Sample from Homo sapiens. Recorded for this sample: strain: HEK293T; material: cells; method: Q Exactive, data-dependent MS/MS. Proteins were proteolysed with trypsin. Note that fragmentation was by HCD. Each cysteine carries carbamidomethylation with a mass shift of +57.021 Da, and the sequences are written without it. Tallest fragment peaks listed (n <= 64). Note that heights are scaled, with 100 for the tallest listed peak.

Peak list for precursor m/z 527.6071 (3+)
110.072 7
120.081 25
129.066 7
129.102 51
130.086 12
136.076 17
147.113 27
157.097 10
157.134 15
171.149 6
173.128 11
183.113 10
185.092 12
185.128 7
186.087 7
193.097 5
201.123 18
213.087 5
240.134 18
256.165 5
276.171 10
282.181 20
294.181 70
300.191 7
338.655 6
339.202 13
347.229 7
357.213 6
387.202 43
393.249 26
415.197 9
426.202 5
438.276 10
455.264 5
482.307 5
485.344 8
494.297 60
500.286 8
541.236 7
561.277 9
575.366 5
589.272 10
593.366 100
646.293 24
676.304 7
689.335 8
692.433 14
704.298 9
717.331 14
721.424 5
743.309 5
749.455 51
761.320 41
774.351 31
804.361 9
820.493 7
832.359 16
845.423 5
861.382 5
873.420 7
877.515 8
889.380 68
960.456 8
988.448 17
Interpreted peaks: 147.113 [y1] | 294.181 [y2] | 393.249 [y3] | 494.297 [y4] | 593.366 [y5] | 692.433 [y6] | 749.455 [y7] | 820.493 [y8] | 877.515 [y9] | 213.087 [b2] | 541.236 [b5] | 704.298 [b6] | 761.320 [b7] | 832.359 [b8] | 889.380 [b9] | 988.448 [b10] | 129.102 [y1-18] | 130.086 [y1-17] | 276.171 [y2-18] | 743.309 [b7-18] | 185.092 [a2] | 676.304 [a6] | 804.361 [a8] | 861.382 [a9] | 960.456 [a10] | 129.066 [internal-GA] | 157.097 [internal-GV] | 173.128 [internal-VT-28] | 183.113 [internal-VT-18] | 186.087 [internal-GAG] | 201.123 [internal-VT] | 256.165 [internal-GVV] | 282.181 [internal-VVT-18] | 300.191 [internal-VVT] | 357.213 [internal-GVVT] | 589.272 [internal-PDRGY] | 646.293 [internal-PDRGYG] | 120.081 [imm F] | 136.076 [imm Y]
Sequences that fit:
* DPDRGYGAGVVTVFK	99%
Modifications: none
Chemical formula: C71H109N19O22
Calculated mass: 1579.7995 Da
Error: +0.0 ppm
Matched intensity: 76%
Cleavages seen: 11 of 14
From protein: ADP-ribosylhydrolase ARH3 (ADPRS, Q9NX46)
Position in protein: 111-125
Protein's organism: Homo sapiens
Order not fixed by the main ion series: D1-P2, D3-G5